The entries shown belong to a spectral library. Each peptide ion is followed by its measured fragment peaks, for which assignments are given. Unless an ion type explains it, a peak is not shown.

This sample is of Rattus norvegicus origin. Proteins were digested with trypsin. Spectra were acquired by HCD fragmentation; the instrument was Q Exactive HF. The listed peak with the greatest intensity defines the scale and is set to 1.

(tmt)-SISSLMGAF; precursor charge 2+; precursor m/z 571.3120
104.05  0.730 = M immonium; 120.08  0.831 = F immonium
166.09  0.868 = y1; 230.17  0.292 = tag ion
237.12  0.134 = y2; 260.11  0.094 = int MGA
317.20  0.074 = b1; 430.29  0.106 = b2
517.32  0.073 = b3; 586.34  0.219 = b4-H2O
604.35  0.537 = b4; 689.44  0.075 = a5
699.42  0.140 = b5-H2O; 717.44  1.000 = b5
848.48  0.164 = b6; 905.50  0.397 = b7
P(correct): 0.99